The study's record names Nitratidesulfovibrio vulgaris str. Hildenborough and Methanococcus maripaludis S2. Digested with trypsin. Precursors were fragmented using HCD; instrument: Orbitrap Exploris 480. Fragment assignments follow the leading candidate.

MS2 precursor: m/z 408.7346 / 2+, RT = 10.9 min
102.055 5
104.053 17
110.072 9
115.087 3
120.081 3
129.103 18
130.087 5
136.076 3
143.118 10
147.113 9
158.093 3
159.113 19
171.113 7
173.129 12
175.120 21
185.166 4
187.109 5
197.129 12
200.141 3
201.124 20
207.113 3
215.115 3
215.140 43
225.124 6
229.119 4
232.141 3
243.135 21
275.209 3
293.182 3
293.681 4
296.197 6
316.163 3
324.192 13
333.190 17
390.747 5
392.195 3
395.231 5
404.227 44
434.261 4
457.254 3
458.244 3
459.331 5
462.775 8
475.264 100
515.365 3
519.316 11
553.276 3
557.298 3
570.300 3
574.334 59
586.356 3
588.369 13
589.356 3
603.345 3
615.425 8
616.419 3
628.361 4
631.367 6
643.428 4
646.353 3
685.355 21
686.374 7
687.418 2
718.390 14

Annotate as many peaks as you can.
| m/z | ion |
|---|---|
| 175.120 | y1+ |
| 232.141 | y2+ |
| 333.190 | y3+ |
| 404.227 | y4+ |
| 475.264 | y5+ |
| 574.334 | y6+ |
| 687.418 | y7+ |
| 243.135 | b2+ |
| 158.093 | y1-NH3+ |
| 215.115 | y2-NH3+ |
| 316.163 | y3-NH3+ |
| 457.254 | y5-H2O+ |
| 225.124 | b2-H2O+ |
| 324.192 | b3-H2O+ |
| 395.231 | b4-H2O+ |
| 102.055 | a1+ |
| 215.140 | a2+ |
| 143.118 | VA-CO internal |
| 171.113 | VA internal |

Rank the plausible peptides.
{"ELVAATGR": 0.99}

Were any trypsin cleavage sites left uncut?
Zero missed sites.

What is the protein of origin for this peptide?
DNA repair protein RecN (recN, Q728Y9, Nitratidesulfovibrio vulgaris), residues 80 to 87.

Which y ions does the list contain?
y1, y2, y3, y4, y5, y6 and y7.